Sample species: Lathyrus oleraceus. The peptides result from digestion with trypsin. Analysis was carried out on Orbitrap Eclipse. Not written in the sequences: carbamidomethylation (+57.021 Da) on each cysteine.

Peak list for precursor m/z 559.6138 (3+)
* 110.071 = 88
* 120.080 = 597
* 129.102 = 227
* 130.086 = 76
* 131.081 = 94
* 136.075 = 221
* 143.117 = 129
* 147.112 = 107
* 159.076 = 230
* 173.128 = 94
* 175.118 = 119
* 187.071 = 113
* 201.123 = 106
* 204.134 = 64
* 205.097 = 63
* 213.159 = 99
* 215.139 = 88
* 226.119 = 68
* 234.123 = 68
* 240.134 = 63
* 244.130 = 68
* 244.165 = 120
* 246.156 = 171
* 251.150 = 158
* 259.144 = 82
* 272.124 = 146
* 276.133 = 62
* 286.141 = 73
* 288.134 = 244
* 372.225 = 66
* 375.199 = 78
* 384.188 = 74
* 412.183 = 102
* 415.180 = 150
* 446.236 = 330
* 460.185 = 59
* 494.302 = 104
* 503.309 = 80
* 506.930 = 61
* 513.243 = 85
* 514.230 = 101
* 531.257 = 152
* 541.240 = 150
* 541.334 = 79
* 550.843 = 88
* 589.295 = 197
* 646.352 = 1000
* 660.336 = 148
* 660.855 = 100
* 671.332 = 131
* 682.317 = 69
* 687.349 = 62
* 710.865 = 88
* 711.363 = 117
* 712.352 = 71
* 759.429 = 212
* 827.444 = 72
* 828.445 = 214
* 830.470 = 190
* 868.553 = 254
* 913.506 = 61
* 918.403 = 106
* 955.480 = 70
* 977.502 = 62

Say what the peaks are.
y6: 646.352
y4: 446.236
a2: 159.076
y7: 759.429
y8: 830.470
y2: 246.156
internal AEA: 272.124
y1: 175.118
b2: 187.071
b9: 918.403
y3: 375.199
b3: 286.141
b7-H2O: 682.317
y13-H2O++: 687.349
y9: 977.502
y9-CH4SO: 913.506

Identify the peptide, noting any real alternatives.
DAVQNATM(+15.99)ALSLAEAR [99%]

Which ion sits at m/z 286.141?
The peak at m/z 286.141 belongs to b3, i.e. the first 3 residues (DAV), charge 1+.